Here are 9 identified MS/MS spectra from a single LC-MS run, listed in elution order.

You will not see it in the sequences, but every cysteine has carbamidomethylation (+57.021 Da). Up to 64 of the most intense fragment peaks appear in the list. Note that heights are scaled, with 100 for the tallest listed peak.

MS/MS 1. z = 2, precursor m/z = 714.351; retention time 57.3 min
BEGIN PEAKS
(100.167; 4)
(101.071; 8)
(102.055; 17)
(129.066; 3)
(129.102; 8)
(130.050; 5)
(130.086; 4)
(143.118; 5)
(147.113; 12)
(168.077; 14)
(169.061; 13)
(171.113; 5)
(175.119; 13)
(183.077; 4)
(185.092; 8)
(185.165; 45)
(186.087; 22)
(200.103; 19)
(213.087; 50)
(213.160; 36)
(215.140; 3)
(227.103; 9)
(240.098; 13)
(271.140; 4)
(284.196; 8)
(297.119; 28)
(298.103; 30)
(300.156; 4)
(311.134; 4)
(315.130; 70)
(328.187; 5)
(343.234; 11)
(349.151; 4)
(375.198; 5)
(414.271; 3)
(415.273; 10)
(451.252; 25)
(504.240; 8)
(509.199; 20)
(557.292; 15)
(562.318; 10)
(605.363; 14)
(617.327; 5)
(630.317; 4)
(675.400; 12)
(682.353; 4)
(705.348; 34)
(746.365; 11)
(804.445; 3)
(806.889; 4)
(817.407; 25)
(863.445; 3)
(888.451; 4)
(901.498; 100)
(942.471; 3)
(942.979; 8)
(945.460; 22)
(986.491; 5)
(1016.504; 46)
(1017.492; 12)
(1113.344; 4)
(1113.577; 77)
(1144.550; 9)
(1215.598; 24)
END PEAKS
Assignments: y1 147.113; y5 562.318; y6 675.400; y7 804.445; y8 901.498; y8(2+) 451.252; y10 1113.577; y10(2+) 557.292; b2 186.087; b3 315.130; y1-18 129.102; y1-17 130.086; b2-18 168.077; b2-17 169.061; b3-18 297.119; b3-17 298.103; b5-18 509.199; a1 101.071; p-18(2+) 705.348; int PD-28 185.092; int PD 213.087; int EP 227.103; imm E 102.055
Putative peptide: QGEPDPELNTSLK [high]
PTMs: none | Protein: Probable transcriptional regulatory protein YeeN (yeeN, Q8X8V5) | Order taken from the database: Q1-G2, P4-D5, N9-L12
Likely also present: IVAQAQAEIEAER/2 at m/z 714.38, with y1 175.119; b2 213.160; b3 284.196; y3 375.198; y4 504.240; y5 617.327; y6 746.365; y7 817.407; y8 945.460; y9 1016.504; y10 1144.550; y11 1215.598

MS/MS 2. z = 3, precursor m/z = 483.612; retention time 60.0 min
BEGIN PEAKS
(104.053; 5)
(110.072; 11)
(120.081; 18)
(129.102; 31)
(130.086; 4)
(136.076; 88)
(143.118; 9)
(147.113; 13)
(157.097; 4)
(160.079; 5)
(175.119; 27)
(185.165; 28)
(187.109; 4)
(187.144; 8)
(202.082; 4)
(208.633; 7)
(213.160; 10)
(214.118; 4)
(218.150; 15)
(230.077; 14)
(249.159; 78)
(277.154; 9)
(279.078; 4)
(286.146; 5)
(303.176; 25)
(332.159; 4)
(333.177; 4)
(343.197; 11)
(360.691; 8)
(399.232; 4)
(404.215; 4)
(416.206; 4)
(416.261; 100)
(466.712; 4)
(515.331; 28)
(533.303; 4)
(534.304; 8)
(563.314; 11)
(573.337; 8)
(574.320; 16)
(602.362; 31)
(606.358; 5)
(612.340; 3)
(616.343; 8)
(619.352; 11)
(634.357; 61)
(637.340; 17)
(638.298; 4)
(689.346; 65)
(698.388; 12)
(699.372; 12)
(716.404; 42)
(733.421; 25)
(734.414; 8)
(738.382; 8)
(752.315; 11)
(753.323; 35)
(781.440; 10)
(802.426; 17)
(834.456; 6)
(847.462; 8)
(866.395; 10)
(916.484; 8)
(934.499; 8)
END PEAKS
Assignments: y1 175.119; y2 303.176; y3 416.261; y3(2+) 208.633; y4 515.331; y5 602.362; y6 716.404; b5 563.314; b6 634.357; b7 733.421; b8 847.462; b9 934.499; y2-17 286.146; y3-17 399.232; y6-18 698.388; y6-17 699.372; b6-18 616.343; b9-18 916.484; a6 606.358; int VI-28 185.165; int SV 187.109; int NS 202.082; int VI 213.160; int VN 214.118; int TLGA 343.197; imm Y 136.076
Putative peptide: KYTLGAVNSVIQR [high]
PTMs: none | Protein: Cystathionine beta-lyase MetC (metC, P06721) | Order taken from the database: K1-G5

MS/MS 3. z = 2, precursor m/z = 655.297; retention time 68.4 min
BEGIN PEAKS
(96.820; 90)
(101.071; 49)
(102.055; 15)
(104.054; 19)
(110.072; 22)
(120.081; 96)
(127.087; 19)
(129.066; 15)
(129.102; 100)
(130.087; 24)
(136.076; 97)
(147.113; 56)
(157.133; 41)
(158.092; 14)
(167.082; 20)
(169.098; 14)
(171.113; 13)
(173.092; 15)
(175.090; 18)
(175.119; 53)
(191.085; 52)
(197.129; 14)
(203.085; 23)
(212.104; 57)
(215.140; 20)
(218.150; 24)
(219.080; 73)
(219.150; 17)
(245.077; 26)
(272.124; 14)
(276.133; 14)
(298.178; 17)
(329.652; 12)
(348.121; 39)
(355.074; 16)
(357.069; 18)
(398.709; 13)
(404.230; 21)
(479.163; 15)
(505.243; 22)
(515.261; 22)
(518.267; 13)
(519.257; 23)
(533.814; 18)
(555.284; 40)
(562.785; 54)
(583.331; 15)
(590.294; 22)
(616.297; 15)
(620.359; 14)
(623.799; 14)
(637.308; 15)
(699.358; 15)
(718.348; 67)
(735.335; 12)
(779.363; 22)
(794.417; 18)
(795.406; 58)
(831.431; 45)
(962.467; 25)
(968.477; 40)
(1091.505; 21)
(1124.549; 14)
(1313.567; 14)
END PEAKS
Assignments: y1 147.113; y2 218.150; y3 404.230; y4 519.257; y5 590.294; y6 718.348; y7 831.431; b2 219.080; b3 348.121; b4 479.163; y1-18 129.102; y1-17 130.087; a2 191.085; imm Q 101.071; imm E 102.055; imm M 104.054
Putative peptide: M[Oxidation]AEMIQADWAK [high]
PTMs: oxidation on M1 | Protein: Dipeptide-binding protein (dppA, P23847) | Order taken from the database: M1-A2

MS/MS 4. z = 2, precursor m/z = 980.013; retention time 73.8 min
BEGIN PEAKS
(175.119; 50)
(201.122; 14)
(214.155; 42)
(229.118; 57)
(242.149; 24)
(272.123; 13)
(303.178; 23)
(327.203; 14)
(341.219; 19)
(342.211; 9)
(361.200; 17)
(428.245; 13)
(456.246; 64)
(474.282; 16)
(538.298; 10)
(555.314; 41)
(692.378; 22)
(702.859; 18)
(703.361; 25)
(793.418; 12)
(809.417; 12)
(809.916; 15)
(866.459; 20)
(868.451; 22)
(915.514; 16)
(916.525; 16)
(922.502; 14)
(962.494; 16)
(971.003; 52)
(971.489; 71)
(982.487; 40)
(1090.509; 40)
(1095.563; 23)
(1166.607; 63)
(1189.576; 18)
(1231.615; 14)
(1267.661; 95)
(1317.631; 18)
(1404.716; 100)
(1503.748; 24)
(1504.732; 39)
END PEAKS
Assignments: y1 175.119; y2 361.200; y3 474.282; y6 868.451; y7 982.487; y8 1095.563; y9 1166.607; y10 1267.661; y11 1404.716; y11(2+) 702.859; y13(2+) 809.417; y15(2+) 922.502; b2 229.118; b4 456.246; b5 555.314; b6 692.378; b7 793.418; a2 201.122; p-18(2+) 971.003; p-17(2+) 971.489; int LNV 327.203; int ILN 341.219; y11(2+) 13C 703.361; y13(2+) 13C 809.916
Putative peptide: DILNVHTAINHQEIWR [high]
PTMs: none | Protein: 2-isopropylmalate synthase (leuA, Q8X9Z8) | Order taken from the database: H11-E13

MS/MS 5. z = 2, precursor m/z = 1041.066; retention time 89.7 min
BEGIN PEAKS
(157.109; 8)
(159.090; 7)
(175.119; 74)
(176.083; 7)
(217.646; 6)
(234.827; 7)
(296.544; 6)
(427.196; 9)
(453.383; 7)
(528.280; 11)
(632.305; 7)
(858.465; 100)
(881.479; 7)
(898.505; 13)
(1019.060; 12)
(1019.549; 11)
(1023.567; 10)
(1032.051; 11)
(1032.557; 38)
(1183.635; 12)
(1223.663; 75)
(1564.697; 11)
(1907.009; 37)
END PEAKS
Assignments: y1 175.119; y6 632.305; y8 858.465; y11 1183.635; b4 528.280; b8 898.505; b11 1223.663; b18 1907.009; y1-18 157.109; y4-17 427.196; b8-17 881.479; p-18(2+) 1032.051; p-17(2+) 1032.557
Putative peptide: RIEELTGVPIDIISTGPDR [fairly high]
PTMs: none | Protein: Adenylosuccinate synthetase (purA, P0A7D6) | Order taken from the database: R1-E4, L5-V8, P9-D11, S14-D18

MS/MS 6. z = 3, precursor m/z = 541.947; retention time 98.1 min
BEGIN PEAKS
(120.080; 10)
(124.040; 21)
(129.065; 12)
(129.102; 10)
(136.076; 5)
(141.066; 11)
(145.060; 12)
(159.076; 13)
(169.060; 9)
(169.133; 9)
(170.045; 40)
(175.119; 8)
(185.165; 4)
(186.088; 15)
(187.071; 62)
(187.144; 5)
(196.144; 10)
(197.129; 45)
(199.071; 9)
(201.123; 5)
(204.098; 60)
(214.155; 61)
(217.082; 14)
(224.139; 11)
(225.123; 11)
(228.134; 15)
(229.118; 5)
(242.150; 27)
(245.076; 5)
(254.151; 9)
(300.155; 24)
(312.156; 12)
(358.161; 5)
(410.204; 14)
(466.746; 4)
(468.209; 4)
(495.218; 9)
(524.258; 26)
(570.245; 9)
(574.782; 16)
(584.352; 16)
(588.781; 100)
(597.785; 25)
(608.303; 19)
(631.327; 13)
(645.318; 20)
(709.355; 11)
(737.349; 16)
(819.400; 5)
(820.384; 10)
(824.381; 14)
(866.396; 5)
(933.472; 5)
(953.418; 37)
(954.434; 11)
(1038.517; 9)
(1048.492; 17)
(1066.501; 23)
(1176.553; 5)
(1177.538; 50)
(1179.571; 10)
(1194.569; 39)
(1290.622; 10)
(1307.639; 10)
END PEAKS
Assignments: y2 204.098; b2 242.150; b10 1194.569; b10(2+) 597.785; b11 1307.639; y2-18 186.088; y2-17 187.071; y3-17 300.155; b2-18 224.139; b2-17 225.123; b3-17 312.156; b5-17 570.245; b7-18 819.400; b7-17 820.384; b7-18(2+) 410.204; b8-17 933.472; b8-18(2+) 466.746; b9-17 1048.492; b9-18(2+) 524.258; b10-18 1176.553; b10-17 1177.538; b10-18(2+) 588.781; b11-17 1290.622; b11-18(2+) 645.318; a2 214.155; int SE-18 199.071; int IS 201.123; int SE 217.082; int LN 228.134; int LD 229.118; int DE 245.076; int LDE 358.161; int HLDE 495.218
Putative peptide: QISEELHLDEILNA [fairly high]
PTMs: none | Protein: Flavodoxin 1 (fldA, P61951) | Order taken from the database: Q1-I2, S3-E10, N13-A14

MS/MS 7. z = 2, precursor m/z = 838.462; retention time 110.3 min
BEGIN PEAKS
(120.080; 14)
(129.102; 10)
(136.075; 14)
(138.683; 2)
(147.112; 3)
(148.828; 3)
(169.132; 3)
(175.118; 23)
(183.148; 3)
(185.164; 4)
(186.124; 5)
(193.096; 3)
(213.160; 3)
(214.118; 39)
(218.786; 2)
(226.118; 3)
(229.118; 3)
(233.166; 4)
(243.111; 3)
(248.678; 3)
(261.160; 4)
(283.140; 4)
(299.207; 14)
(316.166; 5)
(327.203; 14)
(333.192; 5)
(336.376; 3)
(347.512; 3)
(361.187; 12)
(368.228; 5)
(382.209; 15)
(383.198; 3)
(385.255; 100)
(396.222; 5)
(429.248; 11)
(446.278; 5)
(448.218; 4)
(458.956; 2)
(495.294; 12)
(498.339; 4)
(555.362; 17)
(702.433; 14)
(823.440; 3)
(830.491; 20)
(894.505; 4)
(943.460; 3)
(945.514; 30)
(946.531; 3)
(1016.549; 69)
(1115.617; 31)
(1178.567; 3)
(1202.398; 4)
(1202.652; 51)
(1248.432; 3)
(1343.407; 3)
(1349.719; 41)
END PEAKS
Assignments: y1 175.118; y3 385.255; y4 498.339; y5 555.362; y6 702.433; y7 830.491; y8 945.514; y9 1016.549; y10 1115.617; y11 1202.652; y12 1349.719; b3 214.118; b4 327.203; y3-17 368.228; a3 186.124; a4 299.207; int VI-28 185.164; int VI 213.160; int IF-28 233.166; int IF 261.160; imm F 120.080
Putative peptide: GGVIFSVADQFGIPIR [high]
PTMs: none | Protein: Signal recognition particle receptor FtsY (ftsY, P10121) | Order taken from the database: G1-V3, P14-I15

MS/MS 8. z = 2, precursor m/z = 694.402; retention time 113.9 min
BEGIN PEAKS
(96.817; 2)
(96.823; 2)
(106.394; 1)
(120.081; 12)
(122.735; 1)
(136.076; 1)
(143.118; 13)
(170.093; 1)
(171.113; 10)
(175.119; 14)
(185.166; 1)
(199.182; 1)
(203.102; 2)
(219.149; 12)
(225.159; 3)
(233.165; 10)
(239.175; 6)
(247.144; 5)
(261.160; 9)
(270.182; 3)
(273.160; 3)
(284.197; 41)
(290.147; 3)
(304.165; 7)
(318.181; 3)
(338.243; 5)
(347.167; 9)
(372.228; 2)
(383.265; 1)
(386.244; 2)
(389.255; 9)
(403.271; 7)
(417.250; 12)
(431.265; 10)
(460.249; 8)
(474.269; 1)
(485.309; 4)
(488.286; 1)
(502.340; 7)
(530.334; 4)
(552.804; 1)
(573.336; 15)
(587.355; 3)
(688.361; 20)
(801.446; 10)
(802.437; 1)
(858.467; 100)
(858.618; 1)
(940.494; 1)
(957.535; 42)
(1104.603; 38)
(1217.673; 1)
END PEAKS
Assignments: y1 175.119; y2 290.147; y3 347.167; y4 460.249; y5 573.336; y6 688.361; y7 801.446; y8 858.467; y9 957.535; y10 1104.603; y10(2+) 552.804; b2 171.113; b3 284.197; b4 431.265; b5 530.334; b6 587.355; a2 143.118; a4 403.271; a5 502.340; int FV-28 219.149; int IF-28 233.165; int FV 247.144; int IF 261.160; int VGL 270.182; int FVG 304.165; int IFVG 417.250; imm F 120.081
Putative peptide: GLIFVGLDIIGDR [high]
PTMs: none | Protein: Glutathione synthetase (gshB, P58578) | Order taken from the database: G1-L2

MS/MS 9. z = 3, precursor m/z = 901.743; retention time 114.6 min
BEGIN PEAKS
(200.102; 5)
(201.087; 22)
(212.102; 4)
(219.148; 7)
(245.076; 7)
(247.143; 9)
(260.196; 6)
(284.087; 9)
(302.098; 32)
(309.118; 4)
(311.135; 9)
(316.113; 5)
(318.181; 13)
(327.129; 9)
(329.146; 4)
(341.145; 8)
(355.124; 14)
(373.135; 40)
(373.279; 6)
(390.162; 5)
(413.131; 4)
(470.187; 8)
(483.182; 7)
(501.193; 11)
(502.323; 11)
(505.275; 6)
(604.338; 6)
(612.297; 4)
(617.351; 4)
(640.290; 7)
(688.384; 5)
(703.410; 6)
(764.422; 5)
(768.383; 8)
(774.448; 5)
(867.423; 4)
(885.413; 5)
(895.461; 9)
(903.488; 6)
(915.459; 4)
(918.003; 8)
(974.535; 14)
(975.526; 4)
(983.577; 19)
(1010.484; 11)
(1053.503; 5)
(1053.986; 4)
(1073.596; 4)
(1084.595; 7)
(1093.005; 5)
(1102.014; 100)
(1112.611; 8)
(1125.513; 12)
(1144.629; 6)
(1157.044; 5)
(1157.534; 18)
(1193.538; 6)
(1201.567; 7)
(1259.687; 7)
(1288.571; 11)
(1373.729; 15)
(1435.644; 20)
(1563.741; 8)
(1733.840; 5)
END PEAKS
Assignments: y2 260.196; y3 373.279; y4 502.323; y5 617.351; y6 764.422; y7 895.461; y8 1010.484; y9 1125.513; y10 1288.571; y11 1435.644; y12 1563.741; y14 1733.840; y14(2+) 867.423; y18(2+) 1102.014; y20(2+) 1201.567; b3 302.098; b4 373.135; b5 501.193; y18-18(2+) 1093.005; y19-18(2+) 1157.044; y19-17(2+) 1157.534; b3-18 284.087; b4-18 355.124; b5-18 483.182; int AQ 200.102; int EA 201.087; int PN 212.102; int DE 245.076; int EAQ-18 311.135; int DEA 316.113; int EAQ 329.146; int PNE 341.145; int PNEE 470.187; int PNEEGL 640.290
Putative peptide: GDEAQPNEEGLKFYDDMFDELLK [high]
PTMs: none | Protein: 6-phospho-beta-glucosidase BglA (bglA, Q46829) | Order taken from the database: G1-E3, P6-E9, G10-L11, L22-K23

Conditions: The biological material was derived from Escherichia coli. Benchmark for protein-based stable isotope probing (Protein-SIP) algorithms. Escherichia coli was grown to near-complete labeling on M9 glucose in which 1% or 10% of the glucose was single-carbon (13C2) or fully labeled (13C1-6) 13C glucose, in triplicate cultures. Labeled cells were then mixed with unlabeled cells at fixed ratios (50% to 99% unlabeled) to test quantification of partial labeling. Sample conditions: strain: K-12; material: cell pellet; medium: M9 minimal medium with glucose. Peptides were generated by digestion with trypsin. For these measurements the instrument was Q Exactive Plus and fragmentation was done by HCD.